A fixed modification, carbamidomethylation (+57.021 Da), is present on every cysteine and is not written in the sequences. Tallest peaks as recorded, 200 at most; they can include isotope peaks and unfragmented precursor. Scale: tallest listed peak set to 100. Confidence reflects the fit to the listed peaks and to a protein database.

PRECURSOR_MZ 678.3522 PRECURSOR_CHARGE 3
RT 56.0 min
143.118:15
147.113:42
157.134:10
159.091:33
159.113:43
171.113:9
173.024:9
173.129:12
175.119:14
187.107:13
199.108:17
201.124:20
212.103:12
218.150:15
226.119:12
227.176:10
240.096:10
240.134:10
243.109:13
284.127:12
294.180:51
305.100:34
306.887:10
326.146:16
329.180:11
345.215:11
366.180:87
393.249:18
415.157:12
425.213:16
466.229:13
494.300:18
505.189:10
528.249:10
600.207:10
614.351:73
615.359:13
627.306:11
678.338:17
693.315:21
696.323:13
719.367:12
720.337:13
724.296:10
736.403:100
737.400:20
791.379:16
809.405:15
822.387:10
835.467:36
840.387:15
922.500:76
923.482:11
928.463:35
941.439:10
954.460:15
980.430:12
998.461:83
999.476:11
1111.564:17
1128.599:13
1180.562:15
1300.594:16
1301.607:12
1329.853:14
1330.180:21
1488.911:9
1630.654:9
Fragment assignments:
147.11: y1+ +K
294.18: y2+ +F
393.25: y3+ +V
494.30: y4+ +T
736.40: y6+ +NQ
835.47: y7+ +V
922.50: y8+ +S
366.18: b3+ +DLH
693.32: b6+ +PET
840.39: b7+ +F
941.44: b8+ +T
998.46: b9+ +G
719.37: y6-NH3+
822.39: b7-H2O+
1180.56: b11-H2O+
201.12: a2+
143.12: int(GL-CO)
159.11: int(SV-CO)
171.11: int(GL)
187.11: int(SV)
243.11: int(NQ)
329.18: int(QTV)
737.40: y6+ M+1
Best match: DLHPETFTGLSVNQTVFK
Confidence: 99%
Other possibilities: none in contention
Bond coverage: 12 of 17
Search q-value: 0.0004
From protein: Probable vacuolar protein sorting-associated protein 16 homolog (SMACR_00085, A0A8S8ZK09)
Species: Sordaria macrospora
Precursor neutral mass: 2032.035 Da

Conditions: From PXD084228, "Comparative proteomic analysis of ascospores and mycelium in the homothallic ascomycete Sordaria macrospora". Sampled organism(s): Sordaria macrospora. Conditions of this sample: genotype: wild type; medium: SWG medium. Proteolysis: trypsin. The fragmentation method was HCD, and the measurements were made on Q Exactive HF.